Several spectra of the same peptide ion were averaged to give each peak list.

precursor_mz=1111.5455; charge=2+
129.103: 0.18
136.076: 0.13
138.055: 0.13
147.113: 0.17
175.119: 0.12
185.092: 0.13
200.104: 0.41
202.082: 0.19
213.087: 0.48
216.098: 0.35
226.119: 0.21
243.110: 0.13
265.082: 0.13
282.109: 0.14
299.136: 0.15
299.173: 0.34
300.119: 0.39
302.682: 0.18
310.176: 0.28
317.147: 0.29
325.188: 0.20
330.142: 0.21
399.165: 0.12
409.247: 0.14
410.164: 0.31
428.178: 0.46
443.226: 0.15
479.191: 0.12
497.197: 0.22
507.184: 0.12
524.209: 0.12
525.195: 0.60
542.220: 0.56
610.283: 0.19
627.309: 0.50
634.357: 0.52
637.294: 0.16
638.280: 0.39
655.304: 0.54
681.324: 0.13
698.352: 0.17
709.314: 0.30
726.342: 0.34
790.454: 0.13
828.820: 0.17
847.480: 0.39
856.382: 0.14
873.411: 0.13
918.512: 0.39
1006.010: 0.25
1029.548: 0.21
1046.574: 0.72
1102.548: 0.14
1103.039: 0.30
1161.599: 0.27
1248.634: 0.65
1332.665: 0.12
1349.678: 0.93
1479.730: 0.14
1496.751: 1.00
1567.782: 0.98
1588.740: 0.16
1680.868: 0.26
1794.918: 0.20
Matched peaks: 147.113 (y1); 310.176 (y2); 409.247 (y3); 634.357 (y5); 790.454 (y6); 847.480 (y7); 918.512 (y8); 1046.574 (y9); 1161.599 (y10); 1248.634 (y11); 1349.678 (y12); 1496.751 (y13); 1567.782 (y14); 1680.868 (y15); 1794.918 (y16); 213.087 (b2); 300.119 (b3); 428.178 (b4); 542.220 (b5); 655.304 (b6); 726.342 (b7); 873.411 (b8); 1588.740 (b15); 129.103 (y1-H2O); 1029.548 (y9-NH3); 1332.665 (y12-NH3); 1479.730 (y13-NH3); 282.109 (b3-H2O); 410.164 (b4-H2O); 524.209 (b5-H2O); 525.195 (b5-NH3); 637.294 (b6-H2O); 638.280 (b6-NH3); 709.314 (b7-NH3); 856.382 (b8-NH3); 185.092 (a2); 627.309 (a6); 698.352 (a7); 1102.548 (prec-H2O^2); 1103.039 (prec-NH3^2); 200.104 (int. QA); 216.098 (int. SQ); 226.119 (int. PQ); 243.110 (int. QN); 299.173 (int. NLA); 325.188 (int. PQV); 330.142 (int. SQN); 443.226 (int. SQNL); 136.076 (imm Y)
What it could be: {"PDSQNLAFTSDQAGRPQVYK": "98%"}
Calculated monoisotopic mass: 2221.0764 Da | Share of listed intensity explained: 87% | From protein: Tol-Pal system protein TolB (tolB, P0A855) | Location: 297-316 | Organism: Escherichia coli

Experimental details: The material is from Escherichia coli. Which fragmentation method? HCD.